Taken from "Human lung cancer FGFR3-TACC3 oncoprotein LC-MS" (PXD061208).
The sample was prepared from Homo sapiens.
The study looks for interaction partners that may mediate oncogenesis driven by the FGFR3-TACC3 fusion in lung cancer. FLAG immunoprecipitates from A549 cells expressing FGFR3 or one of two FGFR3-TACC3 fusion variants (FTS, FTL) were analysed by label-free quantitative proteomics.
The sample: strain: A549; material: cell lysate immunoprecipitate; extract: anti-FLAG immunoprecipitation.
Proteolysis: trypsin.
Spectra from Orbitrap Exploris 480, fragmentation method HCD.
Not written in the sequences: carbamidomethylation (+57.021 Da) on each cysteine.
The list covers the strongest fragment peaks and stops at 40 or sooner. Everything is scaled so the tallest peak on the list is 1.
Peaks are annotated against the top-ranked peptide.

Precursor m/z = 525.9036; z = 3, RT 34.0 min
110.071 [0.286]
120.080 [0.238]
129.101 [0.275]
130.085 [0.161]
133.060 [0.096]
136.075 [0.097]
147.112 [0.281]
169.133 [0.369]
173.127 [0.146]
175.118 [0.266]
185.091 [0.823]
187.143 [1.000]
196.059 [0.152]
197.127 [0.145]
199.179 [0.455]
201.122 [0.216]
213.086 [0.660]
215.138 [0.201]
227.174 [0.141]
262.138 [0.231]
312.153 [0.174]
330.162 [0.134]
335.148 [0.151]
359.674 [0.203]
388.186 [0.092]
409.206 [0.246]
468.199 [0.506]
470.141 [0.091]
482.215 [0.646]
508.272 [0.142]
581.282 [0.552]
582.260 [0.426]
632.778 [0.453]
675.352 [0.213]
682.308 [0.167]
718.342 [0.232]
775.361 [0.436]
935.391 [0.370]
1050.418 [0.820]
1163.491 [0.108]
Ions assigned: 110.071: H immonium | 120.080: F immonium | 169.133: int. PV-28 | 173.127: int. VT-28 | 175.118: y1 | 185.091: a2 | 187.143: int. TI-28 | 197.127: int. PV | 201.122: int. VT | 213.086: b2 | 215.138: int. TI | 312.153: b3 | 330.162: int. TID | 335.148: y2 | 359.674: y5^2+ | 388.186: y6^2+ | 468.199: y7^2+ | 470.141: int. DCGH | 482.215: y3 | 508.272: b5-18 | 581.282: y4 | 582.260: y9^2+ | 632.778: y10^2+ | 682.308: y11^2+ | 718.342: y5 | 775.361: y6 | 935.391: y7 | 1050.418: y8 | 1163.491: y9
Putative peptide: DPVTIDCGHVFCR [high, 99%]
Modifications: only the fixed ones
Formula: C66H102N20O21S2
Theoretical neutral mass: 1574.6970 Da
Taxon: Homo sapiens
Order not fixed by the main ion series: D1-P2